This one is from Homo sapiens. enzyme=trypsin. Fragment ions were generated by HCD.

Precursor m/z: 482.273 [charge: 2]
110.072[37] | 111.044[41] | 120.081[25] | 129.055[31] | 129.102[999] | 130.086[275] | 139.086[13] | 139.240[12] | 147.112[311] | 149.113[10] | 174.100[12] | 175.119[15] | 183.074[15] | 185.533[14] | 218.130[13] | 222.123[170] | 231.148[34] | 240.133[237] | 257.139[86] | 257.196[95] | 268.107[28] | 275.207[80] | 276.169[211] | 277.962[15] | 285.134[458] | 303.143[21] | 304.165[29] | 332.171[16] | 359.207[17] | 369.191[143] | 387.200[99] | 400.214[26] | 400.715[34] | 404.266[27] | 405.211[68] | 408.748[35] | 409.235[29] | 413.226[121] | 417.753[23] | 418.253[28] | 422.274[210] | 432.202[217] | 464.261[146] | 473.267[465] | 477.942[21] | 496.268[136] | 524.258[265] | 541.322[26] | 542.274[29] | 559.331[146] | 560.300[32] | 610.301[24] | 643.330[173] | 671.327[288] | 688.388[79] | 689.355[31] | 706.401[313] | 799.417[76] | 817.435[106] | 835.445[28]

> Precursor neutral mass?
Neutral mass = 2 × (m/z − 1.00728) = 962.531 Da.

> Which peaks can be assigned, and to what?
  147.112 y1+
  275.207 y2+
  422.274 y3+
  559.331 y4+
  706.401 y5+
  417.753 y6++
  405.211 b3+
  542.274 b4+
  817.435 b6+
  129.102 y1-H2O+
  130.086 y1-NH3+
  257.196 y2-H2O+
  404.266 y3-H2O+
  541.322 y4-H2O+
  409.235 y6-NH3++
  240.133 b2-H2O+
  387.200 b3-H2O+
  524.258 b4-H2O+
  671.327 b5-H2O+
  799.417 b6-H2O+
  400.214 b6-H2O++
  473.267 precursor-H2O++
  257.139 int FH-CO
  276.169 int KF
  285.134 int FH
  413.226 int KFH
  432.202 int FHF
  560.300 int KFHF
  110.072 Imm-H
  120.081 Imm-F

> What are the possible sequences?
EKFHFKK
Match confidence: 0.99

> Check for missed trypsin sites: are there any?
After K2 and K6; 2 in total.

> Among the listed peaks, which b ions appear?
b3, b4 and b6.